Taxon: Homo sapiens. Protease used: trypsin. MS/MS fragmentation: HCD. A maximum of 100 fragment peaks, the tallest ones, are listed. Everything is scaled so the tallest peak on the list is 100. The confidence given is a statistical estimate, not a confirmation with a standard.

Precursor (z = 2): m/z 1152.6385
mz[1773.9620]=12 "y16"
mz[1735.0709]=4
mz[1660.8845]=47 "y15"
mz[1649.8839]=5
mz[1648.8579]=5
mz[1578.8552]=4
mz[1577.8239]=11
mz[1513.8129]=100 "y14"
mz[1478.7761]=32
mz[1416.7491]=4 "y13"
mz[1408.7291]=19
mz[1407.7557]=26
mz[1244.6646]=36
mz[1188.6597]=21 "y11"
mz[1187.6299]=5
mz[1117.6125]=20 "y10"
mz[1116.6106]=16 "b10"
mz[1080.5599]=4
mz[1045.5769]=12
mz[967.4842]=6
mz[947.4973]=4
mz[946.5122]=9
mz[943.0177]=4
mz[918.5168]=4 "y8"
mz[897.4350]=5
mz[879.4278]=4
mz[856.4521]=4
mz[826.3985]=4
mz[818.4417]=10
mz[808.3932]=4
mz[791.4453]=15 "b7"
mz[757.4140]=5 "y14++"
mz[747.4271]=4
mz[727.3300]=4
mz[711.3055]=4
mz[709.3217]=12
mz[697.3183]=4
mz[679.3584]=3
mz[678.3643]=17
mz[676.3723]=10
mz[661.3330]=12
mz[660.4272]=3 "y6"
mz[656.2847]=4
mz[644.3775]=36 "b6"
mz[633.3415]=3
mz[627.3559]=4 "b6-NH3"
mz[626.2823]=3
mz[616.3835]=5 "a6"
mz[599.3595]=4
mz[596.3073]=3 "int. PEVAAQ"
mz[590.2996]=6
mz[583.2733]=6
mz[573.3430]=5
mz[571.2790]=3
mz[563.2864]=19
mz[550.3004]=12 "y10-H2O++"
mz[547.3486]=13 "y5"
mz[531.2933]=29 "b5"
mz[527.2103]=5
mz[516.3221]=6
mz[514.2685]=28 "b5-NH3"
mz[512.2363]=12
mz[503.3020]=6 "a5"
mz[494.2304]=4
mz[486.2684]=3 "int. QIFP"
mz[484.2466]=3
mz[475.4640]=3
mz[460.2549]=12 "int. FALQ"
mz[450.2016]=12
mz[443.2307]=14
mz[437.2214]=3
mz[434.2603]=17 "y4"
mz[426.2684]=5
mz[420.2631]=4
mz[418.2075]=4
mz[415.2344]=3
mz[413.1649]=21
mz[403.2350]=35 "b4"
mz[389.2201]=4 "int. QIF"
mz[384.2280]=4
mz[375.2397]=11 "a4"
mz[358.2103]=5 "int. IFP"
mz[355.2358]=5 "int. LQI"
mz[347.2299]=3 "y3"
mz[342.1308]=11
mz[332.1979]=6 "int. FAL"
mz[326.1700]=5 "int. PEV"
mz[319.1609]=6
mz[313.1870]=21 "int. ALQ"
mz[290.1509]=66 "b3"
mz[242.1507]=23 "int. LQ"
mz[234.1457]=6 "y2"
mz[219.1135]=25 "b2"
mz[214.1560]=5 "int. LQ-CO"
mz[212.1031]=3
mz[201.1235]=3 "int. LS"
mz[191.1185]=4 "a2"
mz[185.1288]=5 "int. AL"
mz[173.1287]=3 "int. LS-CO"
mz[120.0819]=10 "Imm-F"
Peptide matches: {"AFALQIFPEVAAQEEILSISK": "99%"}
Modifications: none; Chemical formula: C107H170N24O32; Calculated mass: 2303.2413 Da; Precursor mass error: +9.2 ppm; Backbone bonds with an ion: 15 of 20; Order taken from the database: A1-F2, E9-V10, A12-Q13, S20-K21